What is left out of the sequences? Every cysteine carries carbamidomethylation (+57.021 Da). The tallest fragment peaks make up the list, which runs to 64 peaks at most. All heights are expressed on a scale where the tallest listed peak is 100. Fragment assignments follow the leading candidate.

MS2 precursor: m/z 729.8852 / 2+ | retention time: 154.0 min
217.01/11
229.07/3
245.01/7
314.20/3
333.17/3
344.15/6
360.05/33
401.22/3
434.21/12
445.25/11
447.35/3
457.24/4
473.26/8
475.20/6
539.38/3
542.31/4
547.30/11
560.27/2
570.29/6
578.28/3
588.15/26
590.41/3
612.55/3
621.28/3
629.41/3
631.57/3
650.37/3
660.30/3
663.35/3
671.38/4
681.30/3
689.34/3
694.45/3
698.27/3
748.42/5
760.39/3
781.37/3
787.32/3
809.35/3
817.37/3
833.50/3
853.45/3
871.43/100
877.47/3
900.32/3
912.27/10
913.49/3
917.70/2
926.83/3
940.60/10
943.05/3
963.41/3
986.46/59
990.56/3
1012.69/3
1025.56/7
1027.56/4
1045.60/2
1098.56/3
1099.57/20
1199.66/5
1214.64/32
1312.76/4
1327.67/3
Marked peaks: y(3) +ADK 333.17, y(4) +T 434.21, y(5) +L 547.30, y(6) +I 660.30, y(8) +PN 871.43, y(9) +D 986.46, y(10) +L 1099.57, y(11) +D 1214.64, y(12) +L 1327.67, b(3) +MLD 360.05, b(4) +L 473.26, b(5) +D 588.15, b(8) +PNI 912.27, b(9) +L 1025.56, b(12) +TAD 1312.76, y(8)-18 853.45, b(5)-18 570.29, b(7)-18 781.37, a(2) 217.01, a(4) 445.25, a(5) 560.27, a(10) 1098.56
Rank 1: MLDLDPNILTADK
Estimated confidence: confident, 99%
Elemental formula: C63H107N15O22S
Theoretical neutral mass: 1457.7436 Da
Error: +8.4 ppm
Share of listed intensity explained: 71%
Bond coverage: 10 of 12
Precursor neutral mass: 1457.756 Da
Order not fixed by the main ion series: P6-N7, A11-D12

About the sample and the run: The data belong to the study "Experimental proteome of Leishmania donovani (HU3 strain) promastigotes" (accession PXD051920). Sample species: Leishmania donovani. Sample details: strain: HU3; material: promastigote cells; time: mid-logarithmic growth phase; medium: RPMI with 10% fetal bovine serum and hemin. The peptides result from digestion with trypsin. Instrument used: LTQ Orbitrap Velos. Expect fragment mass errors of up to 0.5 m/z.